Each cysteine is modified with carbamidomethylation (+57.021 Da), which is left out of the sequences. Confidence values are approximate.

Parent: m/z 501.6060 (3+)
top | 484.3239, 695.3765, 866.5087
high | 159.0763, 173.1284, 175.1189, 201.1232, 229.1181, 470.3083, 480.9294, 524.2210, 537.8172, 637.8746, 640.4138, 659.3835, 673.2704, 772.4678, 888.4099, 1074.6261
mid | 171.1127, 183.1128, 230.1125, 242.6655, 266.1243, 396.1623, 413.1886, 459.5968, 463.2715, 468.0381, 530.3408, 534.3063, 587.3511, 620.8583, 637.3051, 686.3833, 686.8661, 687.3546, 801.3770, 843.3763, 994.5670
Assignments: b2 = 171.11; y1 = 175.12; y4^2 = 242.67; internal GNSH = 396.16; y4 = 484.32; b6 = 637.31; y5 = 640.41; y7 = 866.51; y8 = 994.57
Best hit: LGNSHQPEK[+27.9949]PLVR [probable, 90%]
Intensity explained: 30%
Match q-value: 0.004
Protein match: Double-strand break repair protein MRE11 (MRE11, P49959)
Observed mass: 1501.796 Da

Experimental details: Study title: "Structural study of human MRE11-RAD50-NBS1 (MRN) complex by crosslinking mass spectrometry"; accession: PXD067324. Source organism: Homo sapiens. Sample details: material: purified recombinant MRN complex with ATM and DNA; strain: Expi293F (expression host); treatment: BS3 crosslinking with 80 bp dsDNA, ATP and ATM; extract: in-gel trypsin digest. For digestion, trypsin was used. Instrument = Orbitrap Exploris 480. Peaks come from MaxQuant's processed lists, in which most multiply charged fragments are given as 1+.